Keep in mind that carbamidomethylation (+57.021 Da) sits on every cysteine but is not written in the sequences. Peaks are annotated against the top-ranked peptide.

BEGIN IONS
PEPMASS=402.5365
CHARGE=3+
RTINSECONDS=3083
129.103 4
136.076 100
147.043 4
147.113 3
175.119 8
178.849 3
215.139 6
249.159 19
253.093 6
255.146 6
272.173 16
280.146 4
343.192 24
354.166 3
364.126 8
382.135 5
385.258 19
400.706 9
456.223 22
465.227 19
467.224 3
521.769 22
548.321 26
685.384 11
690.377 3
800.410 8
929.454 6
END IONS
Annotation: y1 (175.119); y2 (272.173); y3 (385.258); y4 (548.321); y5 (685.384); y5^2+ (343.192); y6 (800.410); y6^2+ (400.706); y7 (929.454); y7^2+ (465.227); y8^2+ (521.769); y2-NH3 (255.146); y7-H2O^2+ (456.223); a2 (249.159); DH internal (253.093); EDH-H2O internal (364.126); EDH internal (382.135); immonium Y (136.076)
Best hit: YIEDHYLPR, probability 0.99
Modified residues: none; Molecular formula: C56H80N14O16; Calculated mass: 1204.5877 Da; Mass error: -0.0 ppm; Explained intensity: 91%; Protein match: Glutamine-dependent NAD(+) synthetase (RvY_08491-1, A0A1D1V5Y9); Position in protein: 137-145; Species: Ramazzottius varieornatus; Observed mass: 1204.588 Da; Order taken from the database: none

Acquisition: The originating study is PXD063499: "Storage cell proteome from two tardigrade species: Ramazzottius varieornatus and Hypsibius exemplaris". The study's record names Ramazzottius varieornatus and Hypsibius exemplaris. Sample details: material: storage cells; treatment: starved 48 h. Proteins were cut into peptides with trypsin. Fragment spectra were generated by HCD and measured on Orbitrap Exploris 480.